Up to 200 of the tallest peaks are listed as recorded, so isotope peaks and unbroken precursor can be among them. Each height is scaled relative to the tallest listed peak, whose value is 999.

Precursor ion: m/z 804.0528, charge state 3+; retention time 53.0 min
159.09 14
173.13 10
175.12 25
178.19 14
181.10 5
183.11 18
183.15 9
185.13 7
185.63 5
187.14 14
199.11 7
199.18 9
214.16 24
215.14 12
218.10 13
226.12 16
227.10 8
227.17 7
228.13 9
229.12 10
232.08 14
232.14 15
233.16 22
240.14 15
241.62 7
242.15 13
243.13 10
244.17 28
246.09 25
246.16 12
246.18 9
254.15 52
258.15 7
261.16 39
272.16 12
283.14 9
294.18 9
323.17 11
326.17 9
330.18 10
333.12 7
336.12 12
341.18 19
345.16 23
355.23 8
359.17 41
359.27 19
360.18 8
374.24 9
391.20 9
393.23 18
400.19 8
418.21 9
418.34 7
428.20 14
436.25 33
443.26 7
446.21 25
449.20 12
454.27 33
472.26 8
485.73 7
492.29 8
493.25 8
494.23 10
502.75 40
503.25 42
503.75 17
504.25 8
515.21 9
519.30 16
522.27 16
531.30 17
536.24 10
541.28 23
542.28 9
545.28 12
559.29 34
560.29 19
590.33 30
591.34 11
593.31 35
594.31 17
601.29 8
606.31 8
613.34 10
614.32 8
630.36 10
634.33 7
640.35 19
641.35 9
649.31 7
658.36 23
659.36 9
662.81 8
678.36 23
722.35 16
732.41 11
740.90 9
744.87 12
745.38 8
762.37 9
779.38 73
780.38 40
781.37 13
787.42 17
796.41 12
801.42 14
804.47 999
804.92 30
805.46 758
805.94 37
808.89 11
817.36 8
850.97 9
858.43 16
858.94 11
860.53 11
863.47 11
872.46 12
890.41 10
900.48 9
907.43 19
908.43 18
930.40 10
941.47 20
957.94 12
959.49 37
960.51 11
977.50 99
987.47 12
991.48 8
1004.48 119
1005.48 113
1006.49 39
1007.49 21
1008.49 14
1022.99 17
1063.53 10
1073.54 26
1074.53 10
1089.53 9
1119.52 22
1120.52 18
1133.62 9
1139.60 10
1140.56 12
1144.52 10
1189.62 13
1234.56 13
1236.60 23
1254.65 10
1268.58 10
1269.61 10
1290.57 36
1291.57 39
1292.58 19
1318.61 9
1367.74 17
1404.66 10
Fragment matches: 175.12 is y1+, 218.10 is a2+, 240.14 is internal SLG-H2O, 246.09 is b2+, 246.16 is y2+, 258.15 is internal SLG, 336.12 is internal GYD, 359.17 is b3+, 360.18 is b3+ iso1, 393.23 is y3+, 449.20 is internal LGYD, 472.26 is b4+, 494.23 is y9-NH3++, 502.75 is y9++, 503.25 is y9++ iso1, 503.75 is y9++ iso2, 504.25 is y4-H2O+, 522.27 is y4+, 541.28 is b5-H2O+, 559.29 is b5+, 560.29 is b5+ iso1, 593.31 is y5+, 594.31 is y5+ iso1, 722.35 is y6+, 779.38 is y7+, 780.38 is y21+++, 890.41 is y8-NH3+, 907.43 is y8+, 908.43 is y8+ iso1, 1004.48 is y9+, 1005.48 is y9+ iso1, 1006.49 is y9+ iso2, 1007.49 is y9+ iso3, 1119.52 is y10+, 1120.52 is y10+ iso1, 1290.57 is y12+, 1291.57 is y12+ iso1, 1292.58 is y12+ iso2
Best match: AC[Propionamide]LISLGYDIGNDPQGEAEFAR (0.70)
Measured neutral mass: 2409.137 Da

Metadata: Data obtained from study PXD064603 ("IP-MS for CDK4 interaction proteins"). organism=Homo sapiens. Recorded for this sample: strain: HEK-293T; material: cells; genotype: Flag empty vector; treatment: anti-Flag immunoprecipitation; time: 48 h after transfection; extract: Flag M2-agarose pull-down, SDS-PAGE. The protein sample was treated with trypsin for digestion. Data were collected with HCD fragmentation on Orbitrap Fusion Lumos.